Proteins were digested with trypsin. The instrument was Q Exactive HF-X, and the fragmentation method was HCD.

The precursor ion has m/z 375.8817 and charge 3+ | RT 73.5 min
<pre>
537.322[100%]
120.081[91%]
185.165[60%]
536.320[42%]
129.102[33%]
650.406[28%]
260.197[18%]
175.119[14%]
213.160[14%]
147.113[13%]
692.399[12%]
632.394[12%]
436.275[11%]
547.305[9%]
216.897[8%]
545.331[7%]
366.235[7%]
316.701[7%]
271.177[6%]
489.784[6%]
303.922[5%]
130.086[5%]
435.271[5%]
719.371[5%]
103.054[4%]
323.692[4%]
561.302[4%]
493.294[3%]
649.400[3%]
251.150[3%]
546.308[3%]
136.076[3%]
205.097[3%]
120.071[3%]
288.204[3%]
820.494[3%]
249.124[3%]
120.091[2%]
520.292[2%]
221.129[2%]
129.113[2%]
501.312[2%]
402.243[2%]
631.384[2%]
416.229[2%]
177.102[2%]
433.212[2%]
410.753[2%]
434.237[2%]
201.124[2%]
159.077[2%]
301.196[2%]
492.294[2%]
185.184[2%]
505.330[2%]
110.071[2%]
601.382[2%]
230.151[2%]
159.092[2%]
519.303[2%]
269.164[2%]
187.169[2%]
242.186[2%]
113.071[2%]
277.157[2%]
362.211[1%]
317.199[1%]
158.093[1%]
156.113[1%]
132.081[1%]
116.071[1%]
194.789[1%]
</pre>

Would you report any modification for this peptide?
No, nothing to report.

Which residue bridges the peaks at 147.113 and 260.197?
Observed difference: 113.084. Matching residue: leucine or isoleucine (L/I). Residue mass: 113.084.

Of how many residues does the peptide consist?
10 amino acid residues.

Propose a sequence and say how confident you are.
FGTKFGLDLK
Match confidence: 99%

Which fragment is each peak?
| m/z | ion |
|---|---|
| 147.113 | y1 |
| 260.197 | y2 |
| 545.331 | y5 |
| 692.399 | y6 |
| 820.494 | y7 |
| 410.753 | y7++ |
| 489.784 | y9++ |
| 205.097 | b2 |
| 434.237 | b4 |
| 129.102 | y1-H2O |
| 130.086 | y1-NH3 |
| 242.186 | y2-H2O |
| 416.229 | b4-H2O |
| 177.102 | a2 |
| 433.212 | int FGLD |
| 120.081 | imm(F) |

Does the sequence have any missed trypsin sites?
No cut occurred after K4, so the count is 1.

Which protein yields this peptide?
3-ketoacyl-CoA thiolase, mitochondrial (Acaa2, Q8BWT1), residues 134 to 143.

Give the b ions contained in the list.
b2 and b4.

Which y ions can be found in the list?
y1, y2, y5, y6, y7 and y9.